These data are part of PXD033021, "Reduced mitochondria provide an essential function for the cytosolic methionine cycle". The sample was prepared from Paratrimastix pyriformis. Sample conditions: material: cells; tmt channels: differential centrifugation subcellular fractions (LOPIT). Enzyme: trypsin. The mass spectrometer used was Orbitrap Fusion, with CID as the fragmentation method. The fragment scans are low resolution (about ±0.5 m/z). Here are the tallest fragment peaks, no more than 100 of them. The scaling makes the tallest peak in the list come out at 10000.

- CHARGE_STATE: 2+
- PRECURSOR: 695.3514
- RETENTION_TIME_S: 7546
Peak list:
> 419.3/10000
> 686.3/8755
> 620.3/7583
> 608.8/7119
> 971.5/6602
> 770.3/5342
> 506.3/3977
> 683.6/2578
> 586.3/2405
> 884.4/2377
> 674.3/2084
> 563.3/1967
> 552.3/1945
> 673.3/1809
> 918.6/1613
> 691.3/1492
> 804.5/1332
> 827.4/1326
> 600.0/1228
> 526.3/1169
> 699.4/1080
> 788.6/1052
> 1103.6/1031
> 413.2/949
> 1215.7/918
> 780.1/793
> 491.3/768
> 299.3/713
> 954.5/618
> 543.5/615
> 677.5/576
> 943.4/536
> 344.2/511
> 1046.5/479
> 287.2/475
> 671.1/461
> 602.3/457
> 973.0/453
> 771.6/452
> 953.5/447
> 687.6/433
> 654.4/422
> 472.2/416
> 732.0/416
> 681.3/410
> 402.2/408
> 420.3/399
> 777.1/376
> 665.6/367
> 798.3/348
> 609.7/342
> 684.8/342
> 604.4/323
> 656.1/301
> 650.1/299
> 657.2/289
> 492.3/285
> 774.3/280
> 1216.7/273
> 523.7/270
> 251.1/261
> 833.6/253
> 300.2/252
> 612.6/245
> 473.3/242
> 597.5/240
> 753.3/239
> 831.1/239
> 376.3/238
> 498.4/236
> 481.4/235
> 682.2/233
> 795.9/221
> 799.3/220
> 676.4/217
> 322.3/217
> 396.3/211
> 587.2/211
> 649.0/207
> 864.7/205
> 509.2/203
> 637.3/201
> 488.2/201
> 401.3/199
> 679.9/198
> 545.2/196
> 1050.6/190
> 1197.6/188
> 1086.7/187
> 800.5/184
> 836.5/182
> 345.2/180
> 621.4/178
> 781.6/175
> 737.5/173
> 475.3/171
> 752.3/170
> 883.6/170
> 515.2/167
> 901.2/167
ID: (+42.01)-MIGQNIAGGSPFR
Certainty: secure, 99%
Modifications: acetylation on the N-terminus; Chemical formula: C60H96N18O18S; Protein: RING finger protein (PAPYR_342, A0ABQ8UX88); Measured neutral mass: 1388.688 Da; Residues whose order the peaks leave open: none
Fragment annotation:
287.2 → b2+
322.3 → y2+
344.2 → b3+
402.2 → y3-NH3+
419.3 → y3+
420.3 → y3+ isotope
472.2 → b4+
488.2 → y4-H2O+
506.3 → y4+
552.3 → y11++
563.3 → y5+
586.3 → b5+
587.2 → b5+ isotope
600.0 → y12-H2O++
602.3 → y6-H2O+
608.8 → y12++
620.3 → y6+
621.4 → y6+ isotope
673.3 → y7-H2O+
674.3 → y7-NH3+
681.3 → b6-H2O+
682.2 → b6-H2O+ isotope
686.3 → precursor-H2O++
691.3 → y7+
699.4 → b6+
752.3 → b7-H2O+
753.3 → b7-NH3+
770.3 → b7+
804.5 → y8+
827.4 → b8+
884.4 → b9+
918.6 → y9+
943.4 → a10+
953.5 → b10-H2O+
954.5 → b10-NH3+
971.5 → b10+
1046.5 → y10+
1103.6 → y11+
1197.6 → b12-H2O+
1215.7 → b12+